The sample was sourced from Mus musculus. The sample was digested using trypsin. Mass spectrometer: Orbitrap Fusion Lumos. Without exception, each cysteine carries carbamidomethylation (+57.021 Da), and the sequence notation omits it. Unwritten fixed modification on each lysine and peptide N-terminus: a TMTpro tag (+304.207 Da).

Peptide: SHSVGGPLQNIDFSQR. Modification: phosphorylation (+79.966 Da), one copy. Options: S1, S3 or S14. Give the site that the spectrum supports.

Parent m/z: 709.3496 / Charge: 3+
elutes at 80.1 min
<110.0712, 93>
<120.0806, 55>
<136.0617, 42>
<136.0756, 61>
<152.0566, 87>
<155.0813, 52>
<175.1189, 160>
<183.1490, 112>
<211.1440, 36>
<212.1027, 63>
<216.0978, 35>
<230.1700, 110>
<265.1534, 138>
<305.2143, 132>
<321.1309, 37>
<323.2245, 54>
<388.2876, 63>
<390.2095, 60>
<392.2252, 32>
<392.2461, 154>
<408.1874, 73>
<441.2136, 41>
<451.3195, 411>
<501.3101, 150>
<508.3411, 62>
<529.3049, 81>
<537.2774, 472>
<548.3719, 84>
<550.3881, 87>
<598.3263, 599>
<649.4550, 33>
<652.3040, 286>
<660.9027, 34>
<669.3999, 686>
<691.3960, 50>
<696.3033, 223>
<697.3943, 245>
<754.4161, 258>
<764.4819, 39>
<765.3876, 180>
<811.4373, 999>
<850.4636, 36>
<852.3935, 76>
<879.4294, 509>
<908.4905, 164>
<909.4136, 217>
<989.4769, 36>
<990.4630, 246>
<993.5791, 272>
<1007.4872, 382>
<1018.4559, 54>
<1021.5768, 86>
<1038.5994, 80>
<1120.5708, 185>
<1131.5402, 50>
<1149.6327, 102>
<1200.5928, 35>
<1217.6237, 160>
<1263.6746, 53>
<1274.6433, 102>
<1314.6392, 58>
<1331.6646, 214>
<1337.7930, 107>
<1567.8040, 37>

site: S3 | peptide: SHS[+79.9663]VGGPLQNIDFSQR. Looking at b_2++ at 265.1534, b_1 at 392.2461 and b_2 at 529.3049, the match is with S3, not with S1. On the basis of y_4 at 537.2774, y_7 at 879.4294 and y_8 at 1007.4872, the site that fits is S3, not S14.

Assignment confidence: 99%
Assigned peaks:
811.4373	b_6-H3PO4
598.3263	b_3-H3PO4
879.4294	y_7
537.2774	y_4
1007.4872	y_8
652.3040	y_5
754.4161	b_5-H3PO4
990.4630	y_8-NH3
697.3943	b_4-H3PO4
696.3033	b_3
909.4136	b_6
1331.6646	y_12
1120.5708	y_9
765.3876	y_6
908.4905	b_7-H3PO4
175.1189	y_1
1217.6237	y_10
392.2461	b_1
501.3101	a_2
265.1534	b_2++
305.2143	whole tag
183.1490	PL-CO internal
1149.6327	b_9-H3PO4
1274.6433	y_11
110.0712	imm H
1021.5768	b_8-H3PO4
529.3049	b_2
852.3935	b_5
212.1027	GGP internal
390.2095	y_3
1314.6392	y_12-NH3
120.0806	imm F
1263.6746	b_10-H3PO4
155.0813	GP internal
989.4769	y_8-H2O
211.1440	PL internal
216.0978	SQ internal
1200.5928	y_10-NH3